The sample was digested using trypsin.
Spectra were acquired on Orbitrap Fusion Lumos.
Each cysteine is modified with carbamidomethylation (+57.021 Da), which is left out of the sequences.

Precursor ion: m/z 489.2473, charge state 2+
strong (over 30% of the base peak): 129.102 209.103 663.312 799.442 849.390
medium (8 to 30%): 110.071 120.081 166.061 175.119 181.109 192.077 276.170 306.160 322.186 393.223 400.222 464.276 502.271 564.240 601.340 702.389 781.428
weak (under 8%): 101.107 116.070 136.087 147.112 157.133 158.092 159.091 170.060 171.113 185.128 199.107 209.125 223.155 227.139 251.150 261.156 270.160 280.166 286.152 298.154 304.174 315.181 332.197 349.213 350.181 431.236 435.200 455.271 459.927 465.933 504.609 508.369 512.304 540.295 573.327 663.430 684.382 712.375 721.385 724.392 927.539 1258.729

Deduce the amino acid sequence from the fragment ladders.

The neutral mass of the precursor (m/z 489.2473, 2+) is 976.480 Da.

y series from the C-terminal end, starting value H2O + H+ (19.018):
y1 175.119: +156.101 = R
y2 306.160: +131.041 = M
y3 435.200: +129.040 = E
y4 564.240: +129.040 = E
y5 663.312: +99.072 = V
y6 849.390: +186.078 = W
Step from the final y ion to the whole peptide (MH+): 128.10 = K

The spectrum is assigned to KWVEEMR, calculated mass 976.480 Da.

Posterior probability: 99%
Ions assigned: a1 101.107; y1-NH3 158.092; immonium W 159.091; y1 175.119; b2-NH3 298.154; y2 306.160; b2 315.181; y3 435.200; y4 564.240; y5 663.312; y6 849.390